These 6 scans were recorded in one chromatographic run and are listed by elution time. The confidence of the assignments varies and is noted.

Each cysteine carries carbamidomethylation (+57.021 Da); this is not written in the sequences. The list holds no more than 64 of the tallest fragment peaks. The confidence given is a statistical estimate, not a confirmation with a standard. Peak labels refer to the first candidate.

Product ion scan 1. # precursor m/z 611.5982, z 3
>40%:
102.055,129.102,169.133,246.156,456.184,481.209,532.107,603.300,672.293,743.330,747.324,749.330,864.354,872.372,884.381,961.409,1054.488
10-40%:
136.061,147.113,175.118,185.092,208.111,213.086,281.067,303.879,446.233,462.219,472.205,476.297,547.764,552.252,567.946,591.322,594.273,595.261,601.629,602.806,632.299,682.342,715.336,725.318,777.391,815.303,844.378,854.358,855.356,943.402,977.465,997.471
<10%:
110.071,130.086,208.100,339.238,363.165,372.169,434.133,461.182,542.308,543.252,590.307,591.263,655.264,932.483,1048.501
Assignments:
- y_1 +K, 147.11
- y_4 +EAD, 462.22
- y_5 +E, 591.26
- y_7 +GT, 749.33
- y_8 +D, 864.35
- y_9 +P, 961.41
- y_9^2, 481.21
- b_4, 543.25
- b_5 +Q(+0.98), 672.29
- b_6 +A, 743.33
- b_6^2, 372.17
- b_7 +E, 872.37
- y_1-18, 129.10
- y_1-17, 130.09
- y_9-18, 943.40
- y_9-18^2, 472.21
- b_5-17, 655.26
- b_6-18, 725.32
- b_6-18^2, 363.17
- b_7-18, 854.36
- a_6, 715.34
- a_7, 844.38
- Imm-E, 102.06
Putative IDs:
- QREEQ(+0.98)AEPDGTEEADK | high, 90%
- Q(+0.98)REEQAEPDGTEEADK | very low, 10%
Theoretical neutral mass: 1831.7708 Da
Share of listed intensity explained: 43%

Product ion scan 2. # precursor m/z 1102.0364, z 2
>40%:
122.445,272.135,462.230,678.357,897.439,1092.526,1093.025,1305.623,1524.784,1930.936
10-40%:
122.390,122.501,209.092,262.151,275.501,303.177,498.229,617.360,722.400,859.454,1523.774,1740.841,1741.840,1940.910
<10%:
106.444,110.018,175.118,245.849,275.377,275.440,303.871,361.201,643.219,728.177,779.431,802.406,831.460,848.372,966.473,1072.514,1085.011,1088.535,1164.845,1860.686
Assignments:
- y_1 +R, 175.12
- y_2 +S, 262.15
- y_4 +AE, 462.23
- y_8, 848.37
- y_12, 1305.62
- y_18, 1930.94
- b_2 +RD, 272.14
- b_4 +PE, 498.23
- b_8, 897.44
- b_16, 1740.84
- b_18 +AE, 1940.91
- precursor-18^2, 1092.53
- precursor-17^2, 1093.03
- b_16 13C, 1741.84
Putative IDs:
- RDPEVGKDELSKPSSDAESR with an M+1 precursor | high, 90%
Theoretical neutral mass: 2201.0560 Da
Share of listed intensity explained: 55%

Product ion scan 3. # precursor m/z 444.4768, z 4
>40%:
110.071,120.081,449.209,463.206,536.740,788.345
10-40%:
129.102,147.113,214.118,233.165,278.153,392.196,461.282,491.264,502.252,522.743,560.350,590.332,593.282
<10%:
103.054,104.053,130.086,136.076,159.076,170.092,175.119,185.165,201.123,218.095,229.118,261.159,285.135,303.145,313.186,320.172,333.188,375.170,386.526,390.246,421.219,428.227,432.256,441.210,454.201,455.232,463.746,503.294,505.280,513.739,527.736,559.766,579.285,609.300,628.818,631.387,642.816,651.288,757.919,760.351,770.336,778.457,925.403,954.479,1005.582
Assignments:
- y_1 +K, 147.11
- y_2 +M, 278.15
- y_3 +N, 392.20
- y_4 +V, 491.26
- y_5 +V, 590.33
- b_2 +YR, 320.17
- b_3 +E, 449.21
- b_4 +W(+15.99), 651.29
- b_5 +H, 788.35
- b_6 +H, 925.40
- b_6^2, 463.21
- b_7^2 +F, 536.74
- b_8^2 +L, 593.28
- b_9^2 +V, 642.82
- y_1-18, 129.10
- y_1-17, 130.09
- y_3-17, 375.17
- b_2-17, 303.15
- b_5-18, 770.34
- b_6-18^2, 454.20
- b_7-18^2, 527.74
- a_3, 421.22
- a_5, 760.35
- internal VN, 214.12
- internal FL-28, 233.17
- internal FL, 261.16
- internal HF, 285.14
- internal VVN, 313.19
- Imm-M, 104.05
- Imm-H, 110.07
- Imm-F, 120.08
- Imm-Y, 136.08
Putative IDs:
- YREW(+15.99)HHFLVVNMK | moderate, 75%
- something unlisted | very low, 25%

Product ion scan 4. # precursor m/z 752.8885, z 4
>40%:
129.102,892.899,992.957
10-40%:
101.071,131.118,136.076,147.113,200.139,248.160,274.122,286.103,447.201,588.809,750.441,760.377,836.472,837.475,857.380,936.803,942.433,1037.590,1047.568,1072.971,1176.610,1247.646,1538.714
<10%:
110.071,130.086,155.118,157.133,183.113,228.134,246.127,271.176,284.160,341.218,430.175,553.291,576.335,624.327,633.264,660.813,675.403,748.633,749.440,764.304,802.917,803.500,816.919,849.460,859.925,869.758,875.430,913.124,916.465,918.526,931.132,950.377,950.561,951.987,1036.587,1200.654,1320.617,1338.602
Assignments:
- y_1 +K, 147.11
- y_2 +T, 248.16
- b_2 +KA, 200.14
- b_15^2, 875.43
- y_1-18, 129.10
- y_1-17, 130.09
- b_2-17, 183.11
- b_5-17, 553.29
- precursor-17^4, 748.63
- Imm-Q, 101.07
- Imm-H, 110.07
Putative IDs:
- KALQETHQQTLDDLQAEEDKVNILTK | low, 55%
- ALQEAHQQALDDLQAEEDKVNTLTKAK with an M+1 precursor | very low, 5%
- something unlisted | low, 40%

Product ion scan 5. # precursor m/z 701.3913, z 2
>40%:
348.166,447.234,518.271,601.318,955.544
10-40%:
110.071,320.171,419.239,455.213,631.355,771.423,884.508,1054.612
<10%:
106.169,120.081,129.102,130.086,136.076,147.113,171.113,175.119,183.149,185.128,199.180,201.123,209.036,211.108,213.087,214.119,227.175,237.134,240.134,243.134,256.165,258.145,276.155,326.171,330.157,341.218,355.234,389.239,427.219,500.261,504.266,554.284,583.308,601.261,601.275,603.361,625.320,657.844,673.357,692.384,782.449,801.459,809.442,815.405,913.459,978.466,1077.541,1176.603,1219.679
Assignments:
- y_1 +K, 147.11
- y_2 +E, 276.16
- y_3 +L, 389.24
- y_4 +D, 504.27
- y_5 +P, 601.32
- y_7 +AV, 771.42
- y_8 +I, 884.51
- y_9 +A, 955.54
- y_10 +V, 1054.61
- b_2 +LN(-17.03), 211.11
- b_3 +H, 348.17
- b_4 +V, 447.23
- b_5 +A, 518.27
- b_6 +I, 631.36
- b_8 +AV, 801.46
- y_1-18, 129.10
- y_1-17, 130.09
- y_2-18, 258.15
- y_5-18, 583.31
- b_3-18, 330.16
- b_5-18, 500.26
- a_3, 320.17
- a_4, 419.24
- a_6, 603.36
- precursor-18^2, 692.38
- internal VA, 171.11
- internal AI, 185.13
- internal PD, 213.09
- internal HV, 237.13
- internal LE, 243.13
- internal AIA, 256.17
- internal PDL, 326.17
- internal VAIA, 355.23
- internal PDLE, 455.21
- Imm-H, 110.07
Putative IDs:
- LN(-17.03)HVAIAVPDLEK | moderate, 75%
- something unlisted | very low, 25%

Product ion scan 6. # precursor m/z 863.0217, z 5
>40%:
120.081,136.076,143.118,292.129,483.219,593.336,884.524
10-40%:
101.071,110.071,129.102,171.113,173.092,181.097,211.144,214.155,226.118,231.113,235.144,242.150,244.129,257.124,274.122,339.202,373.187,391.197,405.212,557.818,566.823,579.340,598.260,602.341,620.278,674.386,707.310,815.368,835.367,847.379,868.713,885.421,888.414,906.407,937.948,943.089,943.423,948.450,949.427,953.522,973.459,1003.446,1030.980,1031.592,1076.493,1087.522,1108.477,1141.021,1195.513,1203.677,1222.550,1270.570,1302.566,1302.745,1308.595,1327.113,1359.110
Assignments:
- y_2 +HT, 257.12
- y_4 +PE, 483.22
- y_5 +H, 620.28
- y_6 +S, 707.31
- y_7 +Q, 835.37
- y_8 +L, 948.45
- y_9 +C, 1108.48
- y_10 +S, 1195.51
- y_10^2, 598.26
- y_11 +L, 1308.60
- y_15^2, 906.41
- y_18^2 +SRP, 1076.49
- y_19^2 +E, 1141.02
- y_20^2 +Y, 1222.55
- y_20^3, 815.37
- y_21^2 +C, 1302.57
- y_21^3, 868.71
- y_22^2 +I, 1359.11
- y_24^3 +YQ, 1003.45
- b_2 +GL, 171.11
- b_6, 674.39
- b_8 +PL, 884.52
- b_9 +F, 1031.59
- b_10^2 +T, 566.82
- b_11 +A, 1203.68
- b_11^2, 602.34
- b_12 +V, 1302.75
- y_21-64^2, 1270.57
- y_22-64^2, 1327.11
- b_10-18^2, 557.82
- b_11-18^2, 593.34
- a_2, 143.12
- internal TA, 173.09
- internal PL, 211.14
- internal QI-28, 214.16
- internal QI, 242.15
- internal DK, 244.13
- internal IC, 274.12
- internal YQ, 292.13
- internal DKF, 391.20
- internal YQI, 405.21
- Imm-Q, 101.07
- Imm-H, 110.07
- Imm-F, 120.08
- Imm-Y, 136.08
Putative IDs:
- GLLDKFPLFTAVYQICYESRPVQEM(+15.99)LSCLQSHPEHT with an M+1 precursor | high, 90%
- GLLDKFPLFTAVYQICYESRP(+15.99)VQEMLSCLQSHPEHT with an M+1 precursor | very low, 10%
Theoretical neutral mass: 4309.0646 Da
Share of listed intensity explained: 77%

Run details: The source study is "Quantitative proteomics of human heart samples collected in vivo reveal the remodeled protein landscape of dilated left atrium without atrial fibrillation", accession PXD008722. The sample was taken from Homo sapiens. Enzymatic digestion was performed using trypsin. The mass spectrometer used was Q Exactive, with HCD as the fragmentation method.